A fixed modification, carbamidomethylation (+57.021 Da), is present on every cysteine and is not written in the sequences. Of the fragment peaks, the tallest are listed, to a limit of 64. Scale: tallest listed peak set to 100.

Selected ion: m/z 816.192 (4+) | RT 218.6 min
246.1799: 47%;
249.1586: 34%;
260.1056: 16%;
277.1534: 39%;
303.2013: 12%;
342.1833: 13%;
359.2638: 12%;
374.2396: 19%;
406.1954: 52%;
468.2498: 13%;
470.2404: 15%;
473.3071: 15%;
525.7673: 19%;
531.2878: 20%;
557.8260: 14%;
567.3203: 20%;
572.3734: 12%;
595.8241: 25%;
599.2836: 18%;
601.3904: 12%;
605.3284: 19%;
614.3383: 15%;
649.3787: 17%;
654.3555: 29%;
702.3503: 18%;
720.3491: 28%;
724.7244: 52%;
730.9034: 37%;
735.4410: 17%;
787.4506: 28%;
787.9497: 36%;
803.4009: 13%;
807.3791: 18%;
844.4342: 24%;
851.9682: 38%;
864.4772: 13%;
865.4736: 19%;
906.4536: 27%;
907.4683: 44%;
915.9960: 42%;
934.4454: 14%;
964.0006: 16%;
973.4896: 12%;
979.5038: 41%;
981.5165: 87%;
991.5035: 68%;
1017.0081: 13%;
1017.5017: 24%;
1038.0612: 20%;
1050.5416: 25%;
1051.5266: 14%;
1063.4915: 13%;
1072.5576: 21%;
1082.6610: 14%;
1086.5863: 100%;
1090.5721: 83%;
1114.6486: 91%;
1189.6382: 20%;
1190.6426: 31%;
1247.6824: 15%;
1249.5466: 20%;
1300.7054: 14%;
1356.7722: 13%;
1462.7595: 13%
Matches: none found
Neutral mass: 3260.739 Da

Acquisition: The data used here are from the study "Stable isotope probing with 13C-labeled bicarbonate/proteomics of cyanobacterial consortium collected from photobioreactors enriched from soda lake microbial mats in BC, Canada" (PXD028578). organism=Phormidium sp. OSCR. Conditions of this sample: material: cell pellet; treatment: 13C-bicarbonate (2% 13C); setting: stirred photobioreactor, 16:8 h light:dark. Protease used: trypsin. Instrument and fragmentation method: Q Exactive, HCD.